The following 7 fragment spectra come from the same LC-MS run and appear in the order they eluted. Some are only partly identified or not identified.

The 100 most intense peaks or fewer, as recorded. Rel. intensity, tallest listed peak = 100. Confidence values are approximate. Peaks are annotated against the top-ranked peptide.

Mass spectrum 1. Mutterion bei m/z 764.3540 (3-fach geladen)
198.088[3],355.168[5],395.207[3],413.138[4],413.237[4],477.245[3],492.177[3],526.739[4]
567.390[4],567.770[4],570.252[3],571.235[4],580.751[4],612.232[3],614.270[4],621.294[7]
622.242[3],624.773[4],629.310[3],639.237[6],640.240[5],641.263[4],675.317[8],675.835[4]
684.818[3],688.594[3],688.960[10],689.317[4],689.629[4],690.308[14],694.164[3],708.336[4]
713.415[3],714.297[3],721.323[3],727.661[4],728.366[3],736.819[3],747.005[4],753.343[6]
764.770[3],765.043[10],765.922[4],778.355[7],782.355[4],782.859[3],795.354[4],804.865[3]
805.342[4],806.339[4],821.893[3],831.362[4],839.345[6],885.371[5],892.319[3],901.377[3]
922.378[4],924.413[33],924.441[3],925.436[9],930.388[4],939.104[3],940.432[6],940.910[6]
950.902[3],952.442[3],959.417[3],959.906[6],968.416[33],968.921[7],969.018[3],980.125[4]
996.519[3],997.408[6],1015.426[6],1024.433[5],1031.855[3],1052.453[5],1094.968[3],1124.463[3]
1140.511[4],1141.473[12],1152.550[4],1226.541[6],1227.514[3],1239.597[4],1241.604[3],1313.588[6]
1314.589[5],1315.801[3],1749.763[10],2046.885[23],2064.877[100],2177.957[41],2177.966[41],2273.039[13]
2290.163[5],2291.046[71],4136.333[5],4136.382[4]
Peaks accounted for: no assignments
Best match: unidentified

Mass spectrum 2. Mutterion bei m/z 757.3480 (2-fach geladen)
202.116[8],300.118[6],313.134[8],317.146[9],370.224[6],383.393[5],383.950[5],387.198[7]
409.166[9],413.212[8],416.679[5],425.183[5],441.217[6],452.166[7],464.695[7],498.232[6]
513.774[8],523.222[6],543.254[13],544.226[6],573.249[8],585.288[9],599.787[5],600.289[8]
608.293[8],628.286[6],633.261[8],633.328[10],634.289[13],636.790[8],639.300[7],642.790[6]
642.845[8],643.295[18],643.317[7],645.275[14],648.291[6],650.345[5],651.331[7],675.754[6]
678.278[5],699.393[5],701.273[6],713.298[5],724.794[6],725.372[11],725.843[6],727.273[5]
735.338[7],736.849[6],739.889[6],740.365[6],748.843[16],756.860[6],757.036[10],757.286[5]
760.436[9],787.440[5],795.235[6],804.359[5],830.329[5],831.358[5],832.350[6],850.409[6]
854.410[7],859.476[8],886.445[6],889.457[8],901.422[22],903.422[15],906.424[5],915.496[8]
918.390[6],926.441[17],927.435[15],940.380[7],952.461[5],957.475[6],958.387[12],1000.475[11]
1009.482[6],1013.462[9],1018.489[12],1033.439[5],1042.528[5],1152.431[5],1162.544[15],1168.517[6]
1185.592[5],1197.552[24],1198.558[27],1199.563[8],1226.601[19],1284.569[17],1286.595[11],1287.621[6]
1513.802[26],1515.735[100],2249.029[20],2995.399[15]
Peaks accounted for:
  926.441 y8
  1013.462 y9
  1197.552 y11
  1284.569 y12
  642.790 y12(2+)
  317.146 b3
  498.232 y9-H2O(2+)
  634.289 y12-NH3(2+)
  300.118 b3-NH3
  202.116 a2
  748.843 prec-NH3(2+)
  1198.558 y11 13C
  1199.563 y11 13C2
Best match: TQSPSSMYASLGER (possible, 50%)

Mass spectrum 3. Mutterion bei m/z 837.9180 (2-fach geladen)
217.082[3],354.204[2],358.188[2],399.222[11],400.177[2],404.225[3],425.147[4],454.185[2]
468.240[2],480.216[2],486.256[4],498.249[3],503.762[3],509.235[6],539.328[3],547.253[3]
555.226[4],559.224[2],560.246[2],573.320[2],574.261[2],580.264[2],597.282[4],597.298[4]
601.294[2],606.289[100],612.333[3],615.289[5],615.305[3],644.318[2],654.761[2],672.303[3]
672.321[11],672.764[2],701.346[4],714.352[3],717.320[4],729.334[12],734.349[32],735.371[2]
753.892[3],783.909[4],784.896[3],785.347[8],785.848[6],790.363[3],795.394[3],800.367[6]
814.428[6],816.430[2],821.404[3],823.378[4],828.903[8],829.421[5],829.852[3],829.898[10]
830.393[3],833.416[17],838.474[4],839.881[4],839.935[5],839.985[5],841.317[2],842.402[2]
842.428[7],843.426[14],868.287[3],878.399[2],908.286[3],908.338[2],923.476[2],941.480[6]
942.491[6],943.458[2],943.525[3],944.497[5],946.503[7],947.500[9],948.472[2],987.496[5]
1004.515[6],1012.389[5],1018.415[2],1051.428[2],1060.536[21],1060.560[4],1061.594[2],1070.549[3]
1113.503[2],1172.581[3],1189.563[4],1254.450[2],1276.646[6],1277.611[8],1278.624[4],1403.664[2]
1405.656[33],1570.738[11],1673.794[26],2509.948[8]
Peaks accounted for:
  509.235 y5
  606.289 y6
  734.349 y7
  833.416 y8
  946.503 y9
  1060.536 y11
  1189.563 y12
  1405.656 y14
  399.222 b3
  486.256 b4
  615.305 b5
  672.321 b6
  729.334 b7
  842.428 b8
  941.480 b9
  717.320 y7-NH3
  1172.581 y12-NH3
  468.240 b4-H2O
  597.282 b5-H2O
  923.476 b9-H2O
  701.346 a7
  814.428 a8
  828.903 prec-H2O(2+)
  829.421 prec-NH3(2+)
  217.082 int ES
  942.491 b9 13C
Best match: [Carbamidomethyl]-LVESEGGLVQPGSSMK (likely, 75%)

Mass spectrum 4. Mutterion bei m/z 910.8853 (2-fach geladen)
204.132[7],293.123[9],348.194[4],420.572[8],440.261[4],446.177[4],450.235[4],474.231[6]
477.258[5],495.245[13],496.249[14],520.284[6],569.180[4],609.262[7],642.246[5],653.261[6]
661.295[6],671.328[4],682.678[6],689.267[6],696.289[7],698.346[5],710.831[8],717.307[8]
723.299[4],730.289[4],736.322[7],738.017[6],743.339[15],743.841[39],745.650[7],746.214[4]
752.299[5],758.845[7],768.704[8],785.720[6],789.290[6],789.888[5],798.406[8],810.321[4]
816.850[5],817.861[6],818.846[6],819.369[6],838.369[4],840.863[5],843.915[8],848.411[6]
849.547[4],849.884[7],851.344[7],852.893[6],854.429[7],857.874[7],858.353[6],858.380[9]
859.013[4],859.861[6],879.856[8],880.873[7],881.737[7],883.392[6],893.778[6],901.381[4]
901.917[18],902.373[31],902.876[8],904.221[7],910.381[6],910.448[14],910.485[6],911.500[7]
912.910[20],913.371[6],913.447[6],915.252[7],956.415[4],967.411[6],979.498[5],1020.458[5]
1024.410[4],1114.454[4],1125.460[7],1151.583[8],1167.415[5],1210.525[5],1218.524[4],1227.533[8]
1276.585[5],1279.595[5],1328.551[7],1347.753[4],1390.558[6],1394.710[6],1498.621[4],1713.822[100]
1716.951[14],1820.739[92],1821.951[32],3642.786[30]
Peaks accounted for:
  348.194 y3
  883.392 y7
  1227.533 y11
  816.850 y14(2+)
  752.299 b7
  1210.525 y11-NH3
  851.344 y15-H2O(2+)
  902.373 prec-NH3(2+)
  902.876 prec-NH3(2+) 13C
Best match: TSFEEGTGEC[Carbamidomethyl]EVFSKN (possible, 40%)

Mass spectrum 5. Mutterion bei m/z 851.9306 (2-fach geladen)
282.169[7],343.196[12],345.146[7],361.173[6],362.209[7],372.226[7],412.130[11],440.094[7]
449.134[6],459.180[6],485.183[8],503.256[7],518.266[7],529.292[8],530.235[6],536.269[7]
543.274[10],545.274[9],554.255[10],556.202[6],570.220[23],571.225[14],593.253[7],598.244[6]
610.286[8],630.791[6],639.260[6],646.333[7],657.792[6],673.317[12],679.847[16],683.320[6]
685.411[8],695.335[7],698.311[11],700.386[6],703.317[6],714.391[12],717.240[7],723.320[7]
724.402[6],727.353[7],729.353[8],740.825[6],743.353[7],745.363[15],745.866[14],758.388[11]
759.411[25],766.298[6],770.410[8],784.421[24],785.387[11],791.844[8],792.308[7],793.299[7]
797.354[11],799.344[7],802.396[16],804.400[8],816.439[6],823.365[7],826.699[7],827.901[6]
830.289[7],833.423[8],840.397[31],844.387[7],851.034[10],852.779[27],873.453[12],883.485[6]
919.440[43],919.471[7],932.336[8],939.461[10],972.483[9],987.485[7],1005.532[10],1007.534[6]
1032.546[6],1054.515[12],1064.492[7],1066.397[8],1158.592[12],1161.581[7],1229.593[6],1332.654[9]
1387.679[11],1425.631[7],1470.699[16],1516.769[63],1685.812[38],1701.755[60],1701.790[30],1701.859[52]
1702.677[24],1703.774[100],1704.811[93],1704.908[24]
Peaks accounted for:
  919.440 y8
  1032.546 y9
  343.196 b3
  543.274 b5
  784.421 b7
  1470.699 y13-H2O
Best match: TLQAEQLSNELATER (unlikely, 35%)

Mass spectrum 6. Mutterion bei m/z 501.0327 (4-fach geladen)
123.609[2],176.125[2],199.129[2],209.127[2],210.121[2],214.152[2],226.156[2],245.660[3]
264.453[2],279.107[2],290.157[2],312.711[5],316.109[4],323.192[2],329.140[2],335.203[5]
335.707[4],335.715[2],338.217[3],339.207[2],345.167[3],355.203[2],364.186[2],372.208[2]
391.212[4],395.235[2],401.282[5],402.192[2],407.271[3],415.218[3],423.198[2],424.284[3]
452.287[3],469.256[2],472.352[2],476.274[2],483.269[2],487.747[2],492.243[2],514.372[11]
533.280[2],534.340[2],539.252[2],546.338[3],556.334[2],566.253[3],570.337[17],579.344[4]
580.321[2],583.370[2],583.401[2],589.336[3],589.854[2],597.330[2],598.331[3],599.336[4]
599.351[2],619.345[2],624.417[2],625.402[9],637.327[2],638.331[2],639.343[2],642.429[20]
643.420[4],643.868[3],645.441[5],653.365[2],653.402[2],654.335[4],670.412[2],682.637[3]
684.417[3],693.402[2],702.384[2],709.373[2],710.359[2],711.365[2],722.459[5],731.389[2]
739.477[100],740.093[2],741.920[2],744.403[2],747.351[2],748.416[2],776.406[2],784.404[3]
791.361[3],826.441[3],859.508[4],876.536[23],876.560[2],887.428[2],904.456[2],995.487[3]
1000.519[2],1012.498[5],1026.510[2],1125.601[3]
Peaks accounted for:
  401.282 y3
  514.372 y4
  642.429 y5
  739.477 y6
  876.536 y7
  579.344 y10(2+)
  643.868 y11(2+)
  693.402 y12(2+)
  1012.498 b9
  1125.601 b10
  625.402 y5-NH3
  722.459 y6-NH3
  859.508 y7-NH3
  570.337 y10-H2O(2+)
  210.121 b2-H2O
  338.217 b3-H2O
  339.207 b3-NH3
  598.331 b5-H2O
  826.441 b7-H2O
  995.487 b9-NH3
  226.156 int KP
  452.287 int PQII
Best match: QVKPYVEE[Dehydrated]GLHPQIIIR (probable, 85%)
Source protein: T-complex protein 1 subunit eta (Cct7, P80313)

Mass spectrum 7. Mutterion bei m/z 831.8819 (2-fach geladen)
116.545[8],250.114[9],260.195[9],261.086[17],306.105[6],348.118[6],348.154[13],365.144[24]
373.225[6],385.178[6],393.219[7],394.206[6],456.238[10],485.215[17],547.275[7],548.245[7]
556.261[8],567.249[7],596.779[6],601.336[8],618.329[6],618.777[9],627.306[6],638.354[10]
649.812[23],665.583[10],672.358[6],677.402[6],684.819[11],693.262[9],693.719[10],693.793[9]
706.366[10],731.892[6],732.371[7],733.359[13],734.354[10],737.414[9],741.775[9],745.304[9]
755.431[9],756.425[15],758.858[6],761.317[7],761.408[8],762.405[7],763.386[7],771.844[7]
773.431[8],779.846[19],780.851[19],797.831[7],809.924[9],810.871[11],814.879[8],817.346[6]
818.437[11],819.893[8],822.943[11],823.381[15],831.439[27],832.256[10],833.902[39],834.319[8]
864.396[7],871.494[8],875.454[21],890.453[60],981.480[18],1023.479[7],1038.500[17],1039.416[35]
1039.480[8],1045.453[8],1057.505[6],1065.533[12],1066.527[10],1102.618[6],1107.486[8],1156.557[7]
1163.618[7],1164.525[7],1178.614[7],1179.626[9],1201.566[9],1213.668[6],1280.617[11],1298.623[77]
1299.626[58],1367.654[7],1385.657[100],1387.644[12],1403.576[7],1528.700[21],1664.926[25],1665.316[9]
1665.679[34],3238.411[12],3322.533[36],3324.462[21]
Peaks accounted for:
  260.195 y2
  547.275 y4
  761.408 y6
  875.454 y7
  1038.500 y8
  1201.566 y9
  1298.623 y10
  649.812 y10(2+)
  1385.657 y11
  365.144 b3
  1403.576 b11
  1280.617 y10-H2O
  1367.654 y11-H2O
  684.819 y11-NH3(2+)
  261.086 b2-NH3
  348.118 b3-NH3
  250.114 a2
  823.381 prec-NH3(2+)
  348.154 int YSP
  762.405 y6 13C
  1299.626 y10 13C
Best match: NYSPYYNTID[Carbamidomethyl]DLK (unlikely, 35%); else NYSPYYNTIDD[Carbamidomethyl]LK (unlikely, 35%)
Too few site-determining ions to place the modification firmly.

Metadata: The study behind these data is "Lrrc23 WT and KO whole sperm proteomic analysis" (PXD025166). The sample analysed here came from Mus musculus. The study asks how loss of LRRC23, a protein needed to stabilise the sperm axoneme, changes the sperm proteome. Whole sperm from Lrrc23 wild-type and knockout mice were compared by label-free proteomics, one run per genotype. Sample details: material: sperm; genotype: Lrrc23 knockout; extract: urea lysate, trypsin digest. enzyme=trypsin. The data come from timsTOF Pro.